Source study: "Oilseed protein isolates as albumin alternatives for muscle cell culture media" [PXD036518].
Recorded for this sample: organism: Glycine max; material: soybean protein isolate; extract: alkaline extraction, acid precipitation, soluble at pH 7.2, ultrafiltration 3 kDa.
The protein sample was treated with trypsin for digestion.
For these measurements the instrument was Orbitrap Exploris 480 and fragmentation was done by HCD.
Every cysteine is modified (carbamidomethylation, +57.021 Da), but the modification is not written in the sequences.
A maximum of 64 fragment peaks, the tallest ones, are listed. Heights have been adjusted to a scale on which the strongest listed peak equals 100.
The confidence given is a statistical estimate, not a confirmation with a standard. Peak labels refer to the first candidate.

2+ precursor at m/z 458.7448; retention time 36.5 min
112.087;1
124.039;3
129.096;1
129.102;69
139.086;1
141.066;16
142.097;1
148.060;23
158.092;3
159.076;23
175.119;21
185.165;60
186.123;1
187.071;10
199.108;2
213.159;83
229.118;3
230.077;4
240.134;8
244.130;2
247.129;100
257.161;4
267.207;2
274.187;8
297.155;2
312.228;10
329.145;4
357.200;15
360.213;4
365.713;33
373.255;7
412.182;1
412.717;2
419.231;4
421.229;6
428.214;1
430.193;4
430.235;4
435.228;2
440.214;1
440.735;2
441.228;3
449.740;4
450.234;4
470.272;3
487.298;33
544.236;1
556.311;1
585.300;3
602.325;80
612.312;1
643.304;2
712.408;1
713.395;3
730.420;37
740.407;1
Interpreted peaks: 175.119 = y1; 274.187 = y2; 373.255 = y3; 487.298 = y4; 602.325 = y5; 730.420 = y6; 365.713 = y6^2; 430.235 = y7^2; 187.071 = b2; 430.193 = b4; 544.236 = b5; 643.304 = b6; 158.092 = y1-17; 257.161 = y2-17; 470.272 = y4-17; 585.300 = y5-17; 712.408 = y6-18; 713.395 = y6-17; 357.200 = y6-17^2; 421.229 = y7-18^2; 297.155 = b3-18; 412.182 = b4-18; 159.076 = a2; 449.740 = precursor-18^2; 450.234 = precursor-17^2; 230.077 = int DN; 244.130 = int KD; 329.145 = int DNV; 428.214 = int DNVV; 112.087 = Imm-R-17
Peptide matches:
1) GEKDNVVR | high, 99%
Mods: none
Calculated monoisotopic mass: 915.4774 Da
Precursor mass error: -2.6 ppm
Share of listed intensity explained: 44%
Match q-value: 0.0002
Peptide ends: one end was not made by the enzyme
Residues whose order the peaks leave open: none